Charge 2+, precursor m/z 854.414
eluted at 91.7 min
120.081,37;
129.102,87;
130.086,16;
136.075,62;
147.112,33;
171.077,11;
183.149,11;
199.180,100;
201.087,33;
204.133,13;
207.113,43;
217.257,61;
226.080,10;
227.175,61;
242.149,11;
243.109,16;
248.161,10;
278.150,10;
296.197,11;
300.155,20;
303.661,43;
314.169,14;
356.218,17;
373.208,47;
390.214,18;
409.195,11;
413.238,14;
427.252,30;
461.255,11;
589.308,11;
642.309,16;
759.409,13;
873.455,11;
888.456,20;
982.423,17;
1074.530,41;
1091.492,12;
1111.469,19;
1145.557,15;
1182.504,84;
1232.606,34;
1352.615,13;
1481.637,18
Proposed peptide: LIEAVAETDEDLMMK (prob. 0.99)
Modified residues: none
Formula: C72H122N16O27S2
Theoretical neutral mass: 1706.8107 Da
Bond coverage: 9 of 14
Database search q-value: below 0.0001
Protein: Elongation factor G (fusA, Q8DVV4)
Fragment annotation: 129.102 (y1-H2O); 130.086 (y1-NH3); 147.112 (y1); 199.180 (a2); 227.175 (b2); 242.149 (internal AVA); 278.150 (y2); 300.155 (internal EAV); 314.169 (internal IEA); 356.218 (b3); 409.195 (y3); 413.238 (internal IEAV); 427.252 (b4); 982.423 (y8); 1111.469 (y9); 1182.504 (y10); 1352.615 (y12); 1481.637 (y13)

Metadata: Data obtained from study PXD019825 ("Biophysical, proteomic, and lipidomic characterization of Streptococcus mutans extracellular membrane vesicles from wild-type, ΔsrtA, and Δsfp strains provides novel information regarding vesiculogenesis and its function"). Source species: Streptococcus mutans serotype C. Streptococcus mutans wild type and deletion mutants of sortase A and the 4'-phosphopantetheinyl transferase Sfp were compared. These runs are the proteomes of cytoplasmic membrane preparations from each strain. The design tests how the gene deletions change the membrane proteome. Sample conditions: material: cytoplasmic membrane; medium: Terleckyj defined medium; genotype: wild type. The protein sample was treated with trypsin for digestion. Mass spectrometer: Q Exactive HF.